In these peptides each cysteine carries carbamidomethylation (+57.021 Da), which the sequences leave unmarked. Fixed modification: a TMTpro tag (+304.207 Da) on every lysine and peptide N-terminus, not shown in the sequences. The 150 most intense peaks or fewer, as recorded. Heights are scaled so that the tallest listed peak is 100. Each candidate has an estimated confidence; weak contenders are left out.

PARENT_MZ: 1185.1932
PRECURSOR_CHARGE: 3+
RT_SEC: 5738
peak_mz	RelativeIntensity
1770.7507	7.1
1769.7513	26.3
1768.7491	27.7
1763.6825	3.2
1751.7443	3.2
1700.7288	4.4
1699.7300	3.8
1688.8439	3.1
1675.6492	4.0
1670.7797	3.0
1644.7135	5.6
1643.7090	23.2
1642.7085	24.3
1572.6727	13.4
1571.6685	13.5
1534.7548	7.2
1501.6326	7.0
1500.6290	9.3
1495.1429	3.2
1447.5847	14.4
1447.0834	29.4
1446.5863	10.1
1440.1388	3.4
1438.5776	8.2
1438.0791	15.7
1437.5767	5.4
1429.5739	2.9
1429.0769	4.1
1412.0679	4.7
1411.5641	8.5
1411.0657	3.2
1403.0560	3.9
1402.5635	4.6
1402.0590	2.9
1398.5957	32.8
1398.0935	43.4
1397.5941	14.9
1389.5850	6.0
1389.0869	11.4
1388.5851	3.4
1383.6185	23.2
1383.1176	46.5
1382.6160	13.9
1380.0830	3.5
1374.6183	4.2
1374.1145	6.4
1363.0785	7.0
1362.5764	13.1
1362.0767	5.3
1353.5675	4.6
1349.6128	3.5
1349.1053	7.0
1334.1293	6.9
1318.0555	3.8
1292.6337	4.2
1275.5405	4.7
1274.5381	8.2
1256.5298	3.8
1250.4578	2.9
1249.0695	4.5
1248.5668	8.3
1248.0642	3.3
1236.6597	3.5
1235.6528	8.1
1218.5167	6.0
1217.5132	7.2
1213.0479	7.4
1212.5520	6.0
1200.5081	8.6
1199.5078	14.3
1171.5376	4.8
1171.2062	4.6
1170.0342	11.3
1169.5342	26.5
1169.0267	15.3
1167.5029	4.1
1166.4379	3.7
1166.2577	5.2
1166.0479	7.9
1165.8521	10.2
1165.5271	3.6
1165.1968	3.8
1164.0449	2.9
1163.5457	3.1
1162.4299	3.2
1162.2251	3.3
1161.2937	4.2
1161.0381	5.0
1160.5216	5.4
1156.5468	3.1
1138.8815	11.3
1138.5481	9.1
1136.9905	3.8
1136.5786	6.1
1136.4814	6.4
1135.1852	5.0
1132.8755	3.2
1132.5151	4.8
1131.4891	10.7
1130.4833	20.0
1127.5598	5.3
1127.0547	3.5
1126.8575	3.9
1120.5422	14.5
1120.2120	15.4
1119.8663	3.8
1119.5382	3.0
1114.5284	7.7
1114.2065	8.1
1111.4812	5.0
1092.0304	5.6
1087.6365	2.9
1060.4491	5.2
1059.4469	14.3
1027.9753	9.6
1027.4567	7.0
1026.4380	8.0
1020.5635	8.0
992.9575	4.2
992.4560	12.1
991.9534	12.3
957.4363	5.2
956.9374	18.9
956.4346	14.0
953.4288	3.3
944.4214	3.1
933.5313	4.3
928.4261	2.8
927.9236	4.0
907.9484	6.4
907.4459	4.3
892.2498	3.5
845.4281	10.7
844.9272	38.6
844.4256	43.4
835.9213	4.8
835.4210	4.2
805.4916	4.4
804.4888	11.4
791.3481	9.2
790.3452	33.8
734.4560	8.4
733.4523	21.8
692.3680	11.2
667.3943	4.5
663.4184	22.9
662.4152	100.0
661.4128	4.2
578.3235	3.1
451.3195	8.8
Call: GS[+79.9663]FNPGDASGPEAAGS[+79.9663]PPEEGGTSEAAPNK
Chance of being right: 0.99
PTMs: phosphorylation on S2 and phosphorylation on S16
Error: -0.1 ppm
Intensity explained: 57%
Ions assigned: 662.4152 = y3; 844.4256 = y14++; 844.9272 = y14++ isotope; 790.3452 = b4; 1768.7491 = b16-H3PO4; 1169.5342 = y21++ isotope; 1769.7513 = b16-H3PO4 isotope; 1642.7085 = b14; 1643.7090 = b14 isotope; 663.4184 = y3 isotope; 733.4523 = y4; 1130.4833 = b8; 956.9374 = y16++ isotope; 1169.0267 = y21++; 1059.4469 = b7; 1199.5078 = b9-H2O; 956.4346 = y16++; 1382.6160 = y26++; 1571.6685 = b13; 1572.6727 = b13 isotope; 991.9534 = y17++; 992.4560 = y17++ isotope; 804.4888 = y5; 1170.0342 = y21++ 2nd isotope; 692.3680 = b4-H3PO4; 1131.4891 = b8 isotope; 845.4281 = y14++ 2nd isotope; 1500.6290 = b12; 791.3481 = b4 isotope; 451.3195 = y1; 1200.5081 = b9-H2O isotope; 734.4560 = y4 isotope; 1248.5668 = y23++ isotope; 1274.5381 = b10; 1235.6528 = y10; 1020.5635 = y7; 1213.0479 = y22++ isotope; 1217.5132 = b9; 1770.7507 = b16-H3PO4 2nd isotope; 1501.6326 = b12 isotope; 907.9484 = y16-H3PO4++ isotope; 1374.1145 = y26-NH3++; 1218.5167 = b9 isotope; 1212.5520 = y22++; 1644.7135 = b14 2nd isotope; 1160.5216 = y21-NH3++; 1060.4491 = b7 isotope; 957.4363 = y16++ 2nd isotope; 835.9213 = y14-H2O++ isotope; 1275.5405 = b10 isotope; 1353.5675 = b11-H2O; 1249.0695 = y23++ 2nd isotope; 805.4916 = y5 isotope; 1700.7288 = b15 isotope; 907.4459 = y16-H3PO4++; 933.5313 = y6; 992.9575 = y17++ 2nd isotope; 1374.6183 = y26-NH3++ isotope; 835.4210 = y14-H2O++; 927.9236 = y15++; 1256.5298 = b10-H2O; 1699.7300 = b15; 1236.6597 = y10 isotope; 1248.0642 = y23++; 944.4214 = b6; 578.3235 = b3-H3PO4; 1119.5382 = b9-H3PO4; 928.4261 = y15++ isotope

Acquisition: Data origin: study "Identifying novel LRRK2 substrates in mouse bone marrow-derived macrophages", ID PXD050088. Sample origin: Mus musculus. Experimental condition: material: bone marrow-derived macrophages. The peptides result from digestion with trypsin. Note that the data were acquired on Orbitrap Eclipse with CID fragmentation.